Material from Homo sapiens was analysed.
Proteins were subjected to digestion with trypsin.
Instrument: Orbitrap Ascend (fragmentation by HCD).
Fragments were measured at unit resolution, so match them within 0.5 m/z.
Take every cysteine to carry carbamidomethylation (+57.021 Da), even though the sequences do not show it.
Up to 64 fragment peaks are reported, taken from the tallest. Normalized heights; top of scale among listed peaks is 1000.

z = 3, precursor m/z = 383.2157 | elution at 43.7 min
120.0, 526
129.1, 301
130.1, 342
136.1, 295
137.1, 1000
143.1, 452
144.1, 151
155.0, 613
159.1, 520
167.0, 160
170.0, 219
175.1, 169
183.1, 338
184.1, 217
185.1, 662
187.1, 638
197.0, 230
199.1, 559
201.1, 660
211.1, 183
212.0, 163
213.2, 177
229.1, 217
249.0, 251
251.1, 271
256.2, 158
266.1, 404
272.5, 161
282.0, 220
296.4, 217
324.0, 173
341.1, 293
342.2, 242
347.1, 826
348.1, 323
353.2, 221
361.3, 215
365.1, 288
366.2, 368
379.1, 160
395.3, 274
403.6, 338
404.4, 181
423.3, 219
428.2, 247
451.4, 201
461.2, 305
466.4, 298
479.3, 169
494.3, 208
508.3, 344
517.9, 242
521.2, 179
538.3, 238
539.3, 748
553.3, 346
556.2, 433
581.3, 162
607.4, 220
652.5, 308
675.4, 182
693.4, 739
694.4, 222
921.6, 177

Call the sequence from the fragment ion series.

Precursor at m/z 383.2157 and 3+, hence neutral mass 1146.625 Da.

y ladder, starting at 19.018 for water plus a proton, read from the C-terminus:
y? 155.0: +136.0 = a gap (residues unknown)
y? 341.1: +186.1 = W
y? 428.2: +87.1 = S
y? 556.2: +128.0 = K/Q
y? 693.4: +137.2 = H
y? 921.6: +228.2 = a gap, perhaps D + L/I, or E + V, or M + P, or N + N
The last y ion falls 226.0 short of MH+, which corresponds to a gap, perhaps E + P, or L/I + L/I

Together the steps give <226.0><228.2>H(K/Q)SW<136.0>, with each open stretch written as its mass.

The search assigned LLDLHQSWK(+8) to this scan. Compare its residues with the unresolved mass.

LL accounts for the 226.0 gap (calc. 226.168).
DL accounts for the 228.2 gap (calc. 228.111).
K(+8) accounts for the 136.0 gap (calc. 136.109).
The whole peptide comes to 1146.628 Da, against 1146.625 measured.

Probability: 99%
Marked peaks:
y1-H2O: 137.1
y5 2+: 347.1
y5: 693.4
y1: 155.0
a2: 199.1
imm. W: 159.1
y4: 556.2
y6 2+: 403.6
y7 2+: 461.2
y2: 341.1
y3: 428.2
y8 2+: 517.9
y5 isotope: 694.4
b7 2+: 404.4
y7: 921.6